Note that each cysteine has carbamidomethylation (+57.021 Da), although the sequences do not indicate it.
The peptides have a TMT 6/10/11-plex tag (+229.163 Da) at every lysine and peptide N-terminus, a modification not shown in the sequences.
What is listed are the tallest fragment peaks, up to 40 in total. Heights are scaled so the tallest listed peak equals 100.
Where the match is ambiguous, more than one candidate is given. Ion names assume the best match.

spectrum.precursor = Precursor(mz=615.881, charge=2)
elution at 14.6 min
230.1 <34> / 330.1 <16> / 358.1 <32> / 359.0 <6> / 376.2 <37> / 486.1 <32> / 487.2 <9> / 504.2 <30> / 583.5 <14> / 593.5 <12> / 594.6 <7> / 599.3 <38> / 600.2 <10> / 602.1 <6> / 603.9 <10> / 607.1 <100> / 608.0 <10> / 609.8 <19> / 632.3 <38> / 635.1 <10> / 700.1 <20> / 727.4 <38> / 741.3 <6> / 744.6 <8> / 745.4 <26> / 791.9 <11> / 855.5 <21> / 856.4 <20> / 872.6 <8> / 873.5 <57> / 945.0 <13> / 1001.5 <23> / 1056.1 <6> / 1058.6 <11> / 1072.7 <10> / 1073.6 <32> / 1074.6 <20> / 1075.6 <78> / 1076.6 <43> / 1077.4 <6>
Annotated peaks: 376.2 (y1 +K), 504.2 (y3 +GA), 632.3 (y4 +Q), 745.4 (y5 +I), 873.5 (y6 +Q), 358.1 (b2 +GA), 486.1 (b3 +Q), 599.3 (b4 +I), 727.4 (b5 +Q), 855.5 (b7 +GA), 330.1 (a2), 607.1 (precursor-18^2), 359.0 (b2+i), 487.2 (b3+i), 600.2 (b4+i)
Rank 1: GAQIQGAK - 99%
Modifications: only the fixed ones
Matched intensity: 53%
Bonds covered: 5 of 7
Termini: one end was not made by the enzyme
Residues whose order the peaks leave open: G1-A2, G6-A7

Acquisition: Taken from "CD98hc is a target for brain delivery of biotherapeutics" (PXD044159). Material from Homo sapiens was analysed. The protease used was trypsin. Instrument and fragmentation method: Orbitrap Fusion, CID. Fragment tolerance: 0.5 m/z.